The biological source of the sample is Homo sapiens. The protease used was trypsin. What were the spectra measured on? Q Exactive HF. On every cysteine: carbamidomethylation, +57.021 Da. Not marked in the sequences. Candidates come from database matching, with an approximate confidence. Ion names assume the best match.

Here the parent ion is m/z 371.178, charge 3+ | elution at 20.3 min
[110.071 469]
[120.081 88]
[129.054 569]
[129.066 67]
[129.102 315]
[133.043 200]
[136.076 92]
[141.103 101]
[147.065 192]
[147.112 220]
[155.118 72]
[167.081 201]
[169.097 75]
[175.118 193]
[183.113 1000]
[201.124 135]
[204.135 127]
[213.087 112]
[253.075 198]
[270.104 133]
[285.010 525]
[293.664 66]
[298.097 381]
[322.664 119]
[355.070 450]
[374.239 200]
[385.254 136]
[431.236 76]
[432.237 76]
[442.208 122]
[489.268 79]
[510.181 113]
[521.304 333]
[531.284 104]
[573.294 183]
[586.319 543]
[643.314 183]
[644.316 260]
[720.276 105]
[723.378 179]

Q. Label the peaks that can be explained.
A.
| m/z | ion |
|---|---|
| 110.07 | imm(H) |
| 129.10 | y1-H2O |
| 133.04 | imm(C(cam)) |
| 147.11 | y1 |
| 201.12 | a2 |
| 204.14 | y2 |
| 293.66 | y6++ |
| 374.24 | y4 |
| 442.21 | y8++ |
| 489.27 | y5 |
| 586.32 | y6 |
| 720.28 | b6-H2O |
| 723.38 | y7 |

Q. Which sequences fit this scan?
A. EVCHPDIGGK, probability 0.99

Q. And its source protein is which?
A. Anoctamin-6 (ANO6, Q4KMQ2), residues 335 to 344.

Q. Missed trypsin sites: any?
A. No missed cleavages.